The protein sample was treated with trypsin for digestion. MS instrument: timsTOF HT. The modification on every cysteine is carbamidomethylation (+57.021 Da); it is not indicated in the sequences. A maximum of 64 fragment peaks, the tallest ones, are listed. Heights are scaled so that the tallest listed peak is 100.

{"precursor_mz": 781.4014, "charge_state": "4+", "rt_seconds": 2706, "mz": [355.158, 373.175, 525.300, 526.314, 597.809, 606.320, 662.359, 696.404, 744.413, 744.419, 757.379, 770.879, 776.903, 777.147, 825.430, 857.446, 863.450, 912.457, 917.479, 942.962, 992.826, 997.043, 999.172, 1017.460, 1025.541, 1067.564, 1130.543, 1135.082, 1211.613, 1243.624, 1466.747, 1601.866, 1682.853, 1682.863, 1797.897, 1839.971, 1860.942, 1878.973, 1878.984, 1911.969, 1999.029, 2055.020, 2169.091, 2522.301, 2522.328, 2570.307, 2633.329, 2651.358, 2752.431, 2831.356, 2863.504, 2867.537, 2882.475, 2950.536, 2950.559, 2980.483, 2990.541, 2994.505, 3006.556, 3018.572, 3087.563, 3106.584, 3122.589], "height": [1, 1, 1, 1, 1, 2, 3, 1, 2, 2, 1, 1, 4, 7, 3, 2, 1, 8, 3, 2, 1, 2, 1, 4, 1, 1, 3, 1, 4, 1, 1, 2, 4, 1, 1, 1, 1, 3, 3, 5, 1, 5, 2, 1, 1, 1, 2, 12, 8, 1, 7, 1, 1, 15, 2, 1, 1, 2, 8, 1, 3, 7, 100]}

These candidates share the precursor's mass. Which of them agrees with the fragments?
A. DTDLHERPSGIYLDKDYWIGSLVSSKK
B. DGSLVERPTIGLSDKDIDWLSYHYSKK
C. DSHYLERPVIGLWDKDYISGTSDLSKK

B. b and y ions that find a matching peak: 1 for A, 21 for B and 1 for C.

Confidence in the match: 0.99
Fragment ions: 525.300 [y4+] | 662.359 [y5+] | 825.430 [y6+] | 912.457 [y7+] | 1025.541 [y8+] | 1211.613 [y9+] | 606.320 [y9++] | 1682.853 [y13+] | 1797.897 [y14+] | 942.962 [y15++] | 2055.020 [y17+] | 1135.082 [y19++] | 2522.301 [y21+] | 2651.358 [y22+] | 917.479 [y23+++] | 2863.504 [y24+] | 2950.536 [y25+] | 373.175 [b4+] | 757.379 [b7+] | 1911.969 [b18+] | 992.826 [b26+++] | 597.809 [y9-NH3++] | 2633.329 [y22-H2O+] | 1466.747 [y25-H2O++] | 2990.541 [y26-NH3+] | 355.158 [b4-H2O+] | 2831.356 [b25-NH3+] | 776.903 [parent-H2O++++] | 777.147 [parent-NH3++++] | 3122.589 [parent+]